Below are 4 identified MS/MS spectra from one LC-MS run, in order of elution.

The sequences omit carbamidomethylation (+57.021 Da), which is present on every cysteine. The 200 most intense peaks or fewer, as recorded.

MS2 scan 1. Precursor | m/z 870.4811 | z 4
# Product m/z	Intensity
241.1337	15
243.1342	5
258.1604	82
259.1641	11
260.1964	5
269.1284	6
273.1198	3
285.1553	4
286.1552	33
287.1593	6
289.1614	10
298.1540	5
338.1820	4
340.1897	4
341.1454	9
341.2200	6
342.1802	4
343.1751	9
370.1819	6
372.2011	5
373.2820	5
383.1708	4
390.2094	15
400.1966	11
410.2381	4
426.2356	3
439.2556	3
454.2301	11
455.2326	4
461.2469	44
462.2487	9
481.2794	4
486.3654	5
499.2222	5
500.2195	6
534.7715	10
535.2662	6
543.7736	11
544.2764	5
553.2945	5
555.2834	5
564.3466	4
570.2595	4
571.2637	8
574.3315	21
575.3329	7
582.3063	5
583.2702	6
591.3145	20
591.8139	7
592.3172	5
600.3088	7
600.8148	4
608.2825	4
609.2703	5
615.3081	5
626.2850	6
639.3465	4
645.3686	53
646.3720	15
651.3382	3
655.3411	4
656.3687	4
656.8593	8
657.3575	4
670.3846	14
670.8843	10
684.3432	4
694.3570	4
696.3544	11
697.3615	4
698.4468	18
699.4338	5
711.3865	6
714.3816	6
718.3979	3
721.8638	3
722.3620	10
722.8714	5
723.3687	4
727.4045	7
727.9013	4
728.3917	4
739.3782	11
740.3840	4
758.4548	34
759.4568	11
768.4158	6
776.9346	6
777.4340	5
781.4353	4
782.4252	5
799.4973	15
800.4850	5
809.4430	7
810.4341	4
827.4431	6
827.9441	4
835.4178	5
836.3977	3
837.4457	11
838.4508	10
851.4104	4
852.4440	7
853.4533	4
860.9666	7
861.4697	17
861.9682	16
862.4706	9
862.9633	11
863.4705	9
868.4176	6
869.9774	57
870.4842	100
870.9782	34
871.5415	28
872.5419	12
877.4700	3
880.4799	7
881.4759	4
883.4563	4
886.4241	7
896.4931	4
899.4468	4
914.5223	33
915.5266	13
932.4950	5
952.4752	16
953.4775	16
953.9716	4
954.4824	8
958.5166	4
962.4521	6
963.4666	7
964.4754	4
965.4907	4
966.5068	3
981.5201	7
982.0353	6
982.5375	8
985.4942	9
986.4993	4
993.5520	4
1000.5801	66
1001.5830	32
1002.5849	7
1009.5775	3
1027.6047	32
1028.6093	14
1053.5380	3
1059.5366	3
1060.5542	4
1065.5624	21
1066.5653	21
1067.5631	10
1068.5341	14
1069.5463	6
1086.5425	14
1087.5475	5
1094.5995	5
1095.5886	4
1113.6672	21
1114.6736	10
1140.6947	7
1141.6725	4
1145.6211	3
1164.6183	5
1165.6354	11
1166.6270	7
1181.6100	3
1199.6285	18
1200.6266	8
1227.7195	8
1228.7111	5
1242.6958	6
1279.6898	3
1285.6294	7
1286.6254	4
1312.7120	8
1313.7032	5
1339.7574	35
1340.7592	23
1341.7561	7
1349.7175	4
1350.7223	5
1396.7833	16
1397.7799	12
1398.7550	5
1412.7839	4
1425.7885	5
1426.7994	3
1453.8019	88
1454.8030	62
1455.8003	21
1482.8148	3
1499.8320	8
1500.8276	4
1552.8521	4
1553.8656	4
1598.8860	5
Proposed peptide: KTQQEVGDVTILLNNAGVVSGQSLLDTPDILIK
Confidence: 99%
Monoisotopic mass: 3477.8930 Da
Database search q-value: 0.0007
Observed mass: 3477.895 Da
Assigned peaks: 260.1964 is y2; 273.1198 is int(SGQ); 341.2200 is int(LLN); 342.1802 is int(LNN); 373.2820 is y3; 439.2556 is int(PDIL); 486.3654 is y4; 534.7715 is b10-H2O²⁺; 535.2662 is b10-NH3²⁺; 543.7736 is b10²⁺; 544.2764 is b10²⁺ M+1; 591.3145 is b11-H2O²⁺; 591.8139 is b11-H2O²⁺ M+1; 592.3172 is b11-H2O²⁺ M+2; 600.3088 is b11²⁺; 600.8148 is b11²⁺ M+1; 615.3081 is b5; 656.8593 is b12²⁺; 657.3575 is b12²⁺ M+1; 698.4468 is y6; 714.3816 is b6; 799.4973 is y7; 827.4431 is b15²⁺; 827.9441 is b15²⁺ M+1; 868.4176 is b8-H2O; 870.4842 is precursor⁴⁺; 886.4241 is b8; 914.5223 is y8; 915.5266 is y8 M+1; 932.4950 is b18-NH3²⁺; 982.0353 is b19-NH3²⁺; 982.5375 is b19-NH3²⁺ M+1; 985.4942 is b9; 986.4993 is b9 M+1; 1009.5775 is y9-H2O; 1027.6047 is y9; 1028.6093 is y9 M+1; 1068.5341 is b10-H2O; 1069.5463 is b10-H2O M+1; 1086.5425 is b10; 1087.5475 is b10 M+1; 1140.6947 is y10; 1181.6100 is b11-H2O; 1199.6285 is b11; 1200.6266 is b11 M+1; 1227.7195 is y11; 1312.7120 is b12; 1412.7839 is y13; 1425.7885 is b13; 1426.7994 is b13 M+1; 1482.8148 is y14-NH3; 1499.8320 is y14; 1500.8276 is y14 M+1; 1552.8521 is y30-NH3²⁺; 1598.8860 is y15
Probable co-eluting peptide: WVGGPEIELIAIATGGR, 2+, precursor 869.98. Ions: 286.1552 is b2; 289.1614 is y3; 343.1751 is b3; 390.2094 is y4; 400.1966 is b4; 461.2469 is y5; 574.3315 is y6; 645.3686 is y7; 739.3782 is b7; 758.4548 is y8; 871.5415 is y9; 1000.5801 is y10; 1113.6672 is y11; 1339.7574 is y13; 1396.7833 is y14; 1453.8019 is y15

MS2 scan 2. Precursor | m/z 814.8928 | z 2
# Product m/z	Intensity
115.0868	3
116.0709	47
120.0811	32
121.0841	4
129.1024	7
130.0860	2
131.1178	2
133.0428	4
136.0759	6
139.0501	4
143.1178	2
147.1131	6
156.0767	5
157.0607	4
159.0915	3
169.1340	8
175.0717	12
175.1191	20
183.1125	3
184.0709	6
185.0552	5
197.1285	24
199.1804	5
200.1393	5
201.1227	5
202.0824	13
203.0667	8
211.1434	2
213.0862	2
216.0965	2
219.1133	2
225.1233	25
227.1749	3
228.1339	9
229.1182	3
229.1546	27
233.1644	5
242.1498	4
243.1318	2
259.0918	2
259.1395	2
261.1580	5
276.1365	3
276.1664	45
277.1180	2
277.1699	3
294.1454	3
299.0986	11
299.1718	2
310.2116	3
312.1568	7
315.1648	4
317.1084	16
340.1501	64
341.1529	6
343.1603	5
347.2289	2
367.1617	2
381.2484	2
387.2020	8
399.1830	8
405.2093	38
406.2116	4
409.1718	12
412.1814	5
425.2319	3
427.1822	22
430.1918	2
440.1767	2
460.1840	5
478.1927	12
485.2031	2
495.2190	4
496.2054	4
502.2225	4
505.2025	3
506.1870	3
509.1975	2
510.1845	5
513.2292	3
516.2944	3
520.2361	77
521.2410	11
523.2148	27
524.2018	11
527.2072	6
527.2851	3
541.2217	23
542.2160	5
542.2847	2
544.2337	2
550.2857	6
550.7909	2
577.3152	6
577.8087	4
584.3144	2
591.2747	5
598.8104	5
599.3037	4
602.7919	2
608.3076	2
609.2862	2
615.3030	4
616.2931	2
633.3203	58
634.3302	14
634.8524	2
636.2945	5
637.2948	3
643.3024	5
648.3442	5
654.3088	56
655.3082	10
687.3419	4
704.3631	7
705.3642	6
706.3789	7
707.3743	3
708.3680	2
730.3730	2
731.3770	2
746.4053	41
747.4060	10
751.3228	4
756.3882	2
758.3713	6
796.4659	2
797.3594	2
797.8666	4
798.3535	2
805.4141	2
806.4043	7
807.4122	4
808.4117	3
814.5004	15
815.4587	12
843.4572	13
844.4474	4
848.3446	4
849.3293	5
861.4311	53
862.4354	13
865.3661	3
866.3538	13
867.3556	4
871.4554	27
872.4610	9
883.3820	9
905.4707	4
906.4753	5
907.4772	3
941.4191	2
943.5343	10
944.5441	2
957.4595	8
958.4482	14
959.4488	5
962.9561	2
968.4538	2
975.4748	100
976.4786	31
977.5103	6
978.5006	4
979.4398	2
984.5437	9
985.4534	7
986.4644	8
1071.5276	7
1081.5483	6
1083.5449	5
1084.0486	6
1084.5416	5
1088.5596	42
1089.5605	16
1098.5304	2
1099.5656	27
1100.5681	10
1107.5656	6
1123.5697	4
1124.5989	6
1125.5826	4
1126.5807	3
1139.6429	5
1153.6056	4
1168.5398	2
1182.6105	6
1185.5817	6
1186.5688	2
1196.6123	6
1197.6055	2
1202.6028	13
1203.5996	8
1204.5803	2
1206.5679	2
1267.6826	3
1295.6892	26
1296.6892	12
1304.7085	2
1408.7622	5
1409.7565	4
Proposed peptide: (pyro)-QLDSNLNDLLDETR
Confidence: 99%
Monoisotopic mass: 1627.7689 Da
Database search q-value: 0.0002
Observed mass: 1627.771 Da
Assigned peaks: 175.0717 is int(DS-CO); 175.1191 is y1; 184.0709 is int(SN-H2O); 185.0552 is int(DS-H2O); 197.1285 is a2; 199.1804 is int(LL-CO); 200.1393 is int(NL-CO); 201.1227 is int(LD-CO); 202.0824 is int(SN); 203.0667 is int(DS); 225.1233 is b2; 227.1749 is int(LL); 228.1339 is int(NL); 229.1182 is int(LD); 259.1395 is y2-NH3; 276.1664 is y2; 277.1699 is y2 M+1; 299.0986 is int(DSN-H2O); 312.1568 is a3; 315.1648 is int(SNL); 317.1084 is int(DSN); 340.1501 is b3; 341.1529 is b3 M+1; 343.1603 is int(LND); 387.2020 is y3-H2O; 405.2093 is y3; 406.2116 is y3 M+1; 409.1718 is b4-H2O; 427.1822 is b4; 430.1918 is int(LDSN); 502.2225 is y4-H2O; 513.2292 is a5; 520.2361 is y4; 521.2410 is y4 M+1; 523.2148 is b5-H2O; 524.2018 is b5-NH3; 541.2217 is b5; 616.2931 is y5-NH3; 633.3203 is y5; 636.2945 is b6-H2O; 637.2948 is b6-H2O M+1; 654.3088 is b6; 655.3082 is b6 M+1; 746.4053 is y6; 747.4060 is y6 M+1; 751.3228 is b7-NH3; 861.4311 is y7; 862.4354 is y7 M+1; 865.3661 is b8-H2O; 866.3538 is b8-NH3; 867.3556 is b8-NH3 M+1; 883.3820 is b8; 957.4595 is y8-H2O; 958.4482 is y8-NH3; 959.4488 is y8-NH3 M+1; 975.4748 is y8; 976.4786 is y8 M+1; 979.4398 is b9-NH3; 1071.5276 is y9-NH3; 1088.5596 is y9; 1089.5605 is y9 M+1; 1185.5817 is y10-NH3; 1202.6028 is y10; 1203.5996 is y10 M+1; 1206.5679 is b11-H2O

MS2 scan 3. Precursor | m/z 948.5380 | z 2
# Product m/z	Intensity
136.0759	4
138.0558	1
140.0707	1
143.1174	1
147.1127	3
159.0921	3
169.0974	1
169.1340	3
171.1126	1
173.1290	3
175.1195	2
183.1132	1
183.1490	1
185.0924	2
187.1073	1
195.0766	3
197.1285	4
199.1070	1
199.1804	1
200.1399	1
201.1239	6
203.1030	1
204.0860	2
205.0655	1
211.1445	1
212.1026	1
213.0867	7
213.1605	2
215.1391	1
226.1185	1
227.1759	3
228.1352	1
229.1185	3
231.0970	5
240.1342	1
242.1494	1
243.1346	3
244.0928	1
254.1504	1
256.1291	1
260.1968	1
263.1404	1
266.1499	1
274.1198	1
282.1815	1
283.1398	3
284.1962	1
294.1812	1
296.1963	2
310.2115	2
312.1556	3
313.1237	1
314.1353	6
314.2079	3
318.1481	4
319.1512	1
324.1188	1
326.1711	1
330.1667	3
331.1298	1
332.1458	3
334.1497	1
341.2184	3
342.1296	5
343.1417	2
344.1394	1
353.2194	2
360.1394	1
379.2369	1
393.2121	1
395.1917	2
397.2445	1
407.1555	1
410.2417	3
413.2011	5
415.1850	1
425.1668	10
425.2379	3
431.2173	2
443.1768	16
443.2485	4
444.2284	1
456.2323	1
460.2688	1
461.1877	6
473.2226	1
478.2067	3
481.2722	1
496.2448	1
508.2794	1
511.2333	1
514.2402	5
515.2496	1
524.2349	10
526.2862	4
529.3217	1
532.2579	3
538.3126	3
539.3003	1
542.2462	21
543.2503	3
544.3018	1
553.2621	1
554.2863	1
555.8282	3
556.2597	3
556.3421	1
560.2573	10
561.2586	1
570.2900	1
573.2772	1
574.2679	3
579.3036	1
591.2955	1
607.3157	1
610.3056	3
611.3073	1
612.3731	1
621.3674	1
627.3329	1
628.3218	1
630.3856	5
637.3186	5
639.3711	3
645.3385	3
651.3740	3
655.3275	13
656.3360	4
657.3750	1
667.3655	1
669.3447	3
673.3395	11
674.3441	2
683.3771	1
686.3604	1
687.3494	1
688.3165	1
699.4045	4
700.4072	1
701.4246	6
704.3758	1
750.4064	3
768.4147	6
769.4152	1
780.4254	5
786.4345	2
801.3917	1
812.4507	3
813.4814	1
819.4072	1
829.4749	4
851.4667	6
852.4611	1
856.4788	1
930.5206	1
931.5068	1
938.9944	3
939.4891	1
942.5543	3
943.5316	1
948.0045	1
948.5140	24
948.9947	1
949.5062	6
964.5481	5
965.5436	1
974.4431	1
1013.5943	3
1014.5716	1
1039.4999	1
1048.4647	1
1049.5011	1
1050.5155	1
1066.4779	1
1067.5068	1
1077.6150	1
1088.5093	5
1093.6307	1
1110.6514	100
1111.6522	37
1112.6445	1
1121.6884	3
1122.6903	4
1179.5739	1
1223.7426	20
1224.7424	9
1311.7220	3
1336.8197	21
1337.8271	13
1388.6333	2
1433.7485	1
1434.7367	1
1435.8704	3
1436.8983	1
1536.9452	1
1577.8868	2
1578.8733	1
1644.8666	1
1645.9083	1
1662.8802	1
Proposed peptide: ETETVLLPAIQAGLEALK
Confidence: 99%
Monoisotopic mass: 1895.0615 Da
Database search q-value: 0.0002
Observed mass: 1895.061 Da
Assigned peaks: 143.1174 is int(GL-CO); 147.1127 is y1; 169.0974 is int(PA); 171.1126 is int(GL); 173.1290 is int(TV-CO); 183.1132 is int(TV-H2O); 183.1490 is int(LP-CO); 199.1804 is int(LL-CO); 201.1239 is int(TV); 203.1030 is a2; 211.1445 is int(LP); 213.0867 is b2-H2O; 213.1605 is int(VL); 215.1391 is int(LE-CO); 227.1759 is int(LL); 231.0970 is b2; 242.1494 is int(IQ); 243.1346 is int(LE); 260.1968 is y2; 282.1815 is int(LPA); 312.1556 is int(ETV-H2O); 314.2079 is y3-NH3; 330.1667 is int(ETV); 332.1458 is a3; 342.1296 is b3-H2O; 360.1394 is b3; 410.2417 is int(PAIQ); 443.1768 is b4-H2O; 443.2485 is y4-NH3; 460.2688 is y4; 461.1877 is b4; 532.2579 is a5; 542.2462 is b5-H2O; 543.2503 is b5-H2O M+1; 555.8282 is y11²⁺; 556.3421 is y5-NH3; 560.2573 is b5; 561.2586 is b5 M+1; 612.3731 is y12²⁺; 630.3856 is y6; 655.3275 is b6-H2O; 656.3360 is b6-H2O M+1; 673.3395 is b6; 674.3441 is b6 M+1; 701.4246 is y7; 768.4147 is b7-H2O; 769.4152 is b7-H2O M+1; 786.4345 is b7; 812.4507 is y8-NH3; 829.4749 is y8; 942.5543 is y9; 1013.5943 is y10; 1093.6307 is y11-NH3; 1110.6514 is y11; 1111.6522 is y11 M+1; 1223.7426 is y12; 1224.7424 is y12 M+1; 1336.8197 is y13; 1337.8271 is y13 M+1; 1435.8704 is y14; 1536.9452 is y15

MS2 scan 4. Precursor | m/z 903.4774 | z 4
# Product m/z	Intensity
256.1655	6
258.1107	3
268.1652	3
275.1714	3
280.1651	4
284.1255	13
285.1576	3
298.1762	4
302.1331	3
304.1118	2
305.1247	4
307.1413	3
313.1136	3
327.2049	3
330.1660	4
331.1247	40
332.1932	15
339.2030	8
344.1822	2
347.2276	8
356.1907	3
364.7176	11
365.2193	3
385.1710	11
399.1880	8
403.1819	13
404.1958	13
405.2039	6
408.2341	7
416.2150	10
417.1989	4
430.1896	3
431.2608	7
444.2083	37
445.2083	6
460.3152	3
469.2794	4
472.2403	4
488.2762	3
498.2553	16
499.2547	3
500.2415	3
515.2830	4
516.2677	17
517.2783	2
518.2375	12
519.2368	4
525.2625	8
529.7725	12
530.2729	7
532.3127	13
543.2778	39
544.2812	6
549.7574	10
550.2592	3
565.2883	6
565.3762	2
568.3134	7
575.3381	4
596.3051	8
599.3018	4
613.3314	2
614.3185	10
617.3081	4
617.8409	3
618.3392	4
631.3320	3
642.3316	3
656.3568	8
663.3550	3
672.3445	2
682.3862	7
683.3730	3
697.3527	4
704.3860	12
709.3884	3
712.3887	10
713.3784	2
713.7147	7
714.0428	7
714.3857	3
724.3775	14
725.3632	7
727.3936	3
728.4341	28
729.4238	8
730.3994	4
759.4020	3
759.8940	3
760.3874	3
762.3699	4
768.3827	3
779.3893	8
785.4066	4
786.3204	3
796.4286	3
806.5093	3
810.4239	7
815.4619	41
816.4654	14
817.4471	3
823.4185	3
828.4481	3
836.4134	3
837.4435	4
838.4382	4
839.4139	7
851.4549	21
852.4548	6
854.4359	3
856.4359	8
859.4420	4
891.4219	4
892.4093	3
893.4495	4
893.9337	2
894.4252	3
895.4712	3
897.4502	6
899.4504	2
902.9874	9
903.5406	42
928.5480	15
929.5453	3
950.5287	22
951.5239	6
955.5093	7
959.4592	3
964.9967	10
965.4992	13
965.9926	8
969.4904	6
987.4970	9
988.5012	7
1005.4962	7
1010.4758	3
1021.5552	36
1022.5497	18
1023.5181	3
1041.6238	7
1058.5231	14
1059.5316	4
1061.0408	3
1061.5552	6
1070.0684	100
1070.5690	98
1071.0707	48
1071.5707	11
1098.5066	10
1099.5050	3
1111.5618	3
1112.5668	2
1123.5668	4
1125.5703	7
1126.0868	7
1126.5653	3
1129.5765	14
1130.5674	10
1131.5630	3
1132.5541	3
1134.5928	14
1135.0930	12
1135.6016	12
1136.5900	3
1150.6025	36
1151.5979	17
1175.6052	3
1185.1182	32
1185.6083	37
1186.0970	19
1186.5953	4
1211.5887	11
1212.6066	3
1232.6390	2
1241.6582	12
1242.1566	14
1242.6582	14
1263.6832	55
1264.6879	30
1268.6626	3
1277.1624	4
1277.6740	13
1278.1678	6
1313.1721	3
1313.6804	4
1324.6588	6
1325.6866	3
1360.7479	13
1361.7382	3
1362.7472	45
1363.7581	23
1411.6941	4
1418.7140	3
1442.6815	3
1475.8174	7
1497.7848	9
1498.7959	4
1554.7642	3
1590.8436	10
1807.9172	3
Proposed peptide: VSDTITLEQAALTEPLSCLAHGFDIISPVTVGQK
Confidence: 90%
Monoisotopic mass: 3609.8600 Da
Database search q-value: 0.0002
Observed mass: 3609.880 Da
Assigned peaks: 256.1655 is int(AAL); 258.1107 is int(EQ); 275.1714 is y2; 280.1651 is int(PLS-H2O); 284.1255 is b3-H2O; 285.1576 is int(VGQ); 298.1762 is int(PLS); 302.1331 is b3; 304.1118 is int(SDT); 330.1660 is int(DTI); 332.1932 is y3; 344.1822 is int(TLE); 364.7176 is y7²⁺; 365.2193 is y7²⁺ M+1; 385.1710 is b4-H2O; 403.1819 is b4; 408.2341 is y8²⁺; 417.1989 is int(SDTI); 431.2608 is y4; 472.2403 is int(TLEQ); 498.2553 is b5-H2O; 499.2547 is b5-H2O M+1; 515.2830 is y5-NH3; 516.2677 is b5; 532.3127 is y5; 599.3018 is b6-H2O; 617.3081 is b6; 642.3316 is int(PLSCLA); 712.3887 is b7-H2O; 713.7147 is y20³⁺; 714.0428 is y20³⁺ M+1; 728.4341 is y7; 730.3994 is b7; 815.4619 is y8; 816.4654 is y8 M+1; 859.4420 is b8; 928.5480 is y9; 929.5453 is y9 M+1; 964.9967 is y18²⁺; 965.4992 is y18²⁺ M+1; 965.9926 is y18²⁺ M+2; 969.4904 is b9-H2O; 987.4970 is b9; 988.5012 is b9 M+1; 1021.5552 is y19²⁺; 1041.6238 is y10; 1058.5231 is b10; 1059.5316 is b10 M+1; 1061.5552 is y20-NH3²⁺; 1070.0684 is y20²⁺; 1070.5690 is y20²⁺ M+1; 1071.0707 is y20²⁺ M+2; 1071.5707 is y20²⁺ M+3; 1111.5618 is b11-H2O; 1112.5668 is b11-H2O M+1; 1125.5703 is y21-H2O²⁺; 1126.0868 is b21²⁺; 1129.5765 is b11; 1134.5928 is y21²⁺; 1135.0930 is y21²⁺ M+1; 1135.6016 is y21²⁺ M+2; 1185.1182 is y22²⁺; 1232.6390 is y23-H2O²⁺; 1241.6582 is y23²⁺; 1242.1566 is y23²⁺ M+1; 1242.6582 is y23²⁺ M+2; 1268.6626 is y24-NH3²⁺; 1277.1624 is y24²⁺; 1325.6866 is b13-H2O; 1360.7479 is y13; 1497.7848 is y14; 1498.7959 is y14 M+1

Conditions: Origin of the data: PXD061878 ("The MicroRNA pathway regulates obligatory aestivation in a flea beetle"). The biological source of the sample is Psylliodes chrysocephalus. The study asks whether the microRNA pathway regulates obligatory summer dormancy (aestivation) in the cabbage stem flea beetle. Female adults fed dsRNA against Dicer-1 and Drosha, or control dsRNA against GFP, were sampled before aestivation (5 days) and during aestivation (15 days), with controls also at 30 days. Whole-body proteomes were compared by label-free quantification. Sample conditions: material: whole body, adult females (pool of 4). The sample was digested using trypsin. Instrument = Q Exactive; fragmentation = HCD.